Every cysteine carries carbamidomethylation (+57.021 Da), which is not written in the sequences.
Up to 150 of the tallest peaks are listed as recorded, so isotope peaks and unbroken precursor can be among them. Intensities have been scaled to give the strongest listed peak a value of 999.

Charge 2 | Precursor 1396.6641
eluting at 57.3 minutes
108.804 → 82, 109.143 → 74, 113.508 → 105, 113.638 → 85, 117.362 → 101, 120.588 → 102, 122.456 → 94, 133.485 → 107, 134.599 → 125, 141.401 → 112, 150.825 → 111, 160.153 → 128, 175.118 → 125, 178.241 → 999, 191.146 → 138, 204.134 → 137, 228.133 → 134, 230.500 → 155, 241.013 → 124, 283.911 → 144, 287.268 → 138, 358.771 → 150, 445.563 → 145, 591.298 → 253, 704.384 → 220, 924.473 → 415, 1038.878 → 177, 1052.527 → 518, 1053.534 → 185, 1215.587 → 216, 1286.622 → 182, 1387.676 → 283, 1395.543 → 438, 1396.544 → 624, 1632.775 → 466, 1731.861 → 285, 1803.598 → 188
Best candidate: GGVLDM[Oxidation]ETEIVSSATAYGAGYIDESLK
How sure: strong
PTMs: oxidation on M6
Formula: C120H190N28O46S
Calculated monoisotopic mass: 2791.3110 Da
Precursor error: +1.0 ppm
Intensity explained: 37%
Organism: Prevotella intermedia
Neutral mass: 2791.314 Da
Residues whose order the peaks leave open: G1-I10, S12-A14, G18-A19, G20-Y21, D23-K27
Fragment annotation: 591.298 y5 | 704.384 y6 | 924.473 y8 | 1052.527 y10 | 1053.534 y10 iso1 | 1215.587 y11 | 1286.622 y12 | 1387.676 y13 | 1632.775 y16 | 1731.861 y17

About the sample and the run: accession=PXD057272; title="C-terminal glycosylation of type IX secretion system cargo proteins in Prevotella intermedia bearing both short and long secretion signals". The sample under study is from Prevotella intermedia ATCC 25611 = DSM 20706. Experimental condition: strain: ATCC 25611; medium: brain-heart infusion and tryptic soy broth with hemin, vitamin K and cysteine; time: 24 h growth. Enzymatic digestion was performed using trypsin. Spectra from Orbitrap Fusion Lumos.